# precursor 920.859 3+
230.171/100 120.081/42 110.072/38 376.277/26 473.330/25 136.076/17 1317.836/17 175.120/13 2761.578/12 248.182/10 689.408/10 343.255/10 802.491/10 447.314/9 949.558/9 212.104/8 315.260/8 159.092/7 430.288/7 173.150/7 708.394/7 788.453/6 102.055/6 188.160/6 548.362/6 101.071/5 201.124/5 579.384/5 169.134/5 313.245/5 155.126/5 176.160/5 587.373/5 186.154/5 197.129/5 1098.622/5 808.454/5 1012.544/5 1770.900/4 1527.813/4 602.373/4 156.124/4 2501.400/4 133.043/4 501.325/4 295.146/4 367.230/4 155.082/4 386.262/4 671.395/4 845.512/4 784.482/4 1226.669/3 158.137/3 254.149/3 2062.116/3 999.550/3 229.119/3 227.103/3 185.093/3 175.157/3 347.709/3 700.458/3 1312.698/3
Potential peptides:
1) [TMT6plex]-ISATSIFFESMPYK[TMT6plex]LNPK[TMT6plex] (prob. 99%)
Mods: a TMT 6/10/11-plex tag on the N-terminus, a TMT 6/10/11-plex tag on K14 and a TMT 6/10/11-plex tag on K18 | Calculated monoisotopic mass: 2759.5540 Da | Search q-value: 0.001 | Observed mass: 2759.555 Da | Order not shown by the fragments: F8-S10, P12-K14
Annotated peaks:
376.277 y1
473.330 y2
587.373 y3
700.458 y4
1317.836 y7
343.255 b1
430.288 b2
501.325 b3
602.373 b4
689.408 b5
802.491 b6
949.558 b7
1312.698 b10
671.395 b5-H2O
784.482 b6-H2O
315.260 a1
845.512 int PYK[TMT6plex]LN
102.055 E immonium
120.081 F immonium
136.076 Y immonium
230.171 intact tag

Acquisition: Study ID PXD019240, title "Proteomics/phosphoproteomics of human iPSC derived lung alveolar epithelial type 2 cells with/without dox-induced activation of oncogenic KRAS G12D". Sample source (organism): Homo sapiens. Sample details: strain: iPSC line with NKX2-1 GFP and SFTPC tdTomato reporters; material: iPSC-derived alveolar epithelial type 2 cells; genotype: doxycycline-inducible KRAS G12D in AAVS1; extract: whole proteome; tmt mix: doxycycline vs vehicle. Enzymatic digestion was performed using trypsin. Note that the instrument was Q Exactive HF-X. Charge deconvolution was applied to those fragments whose charge was readable.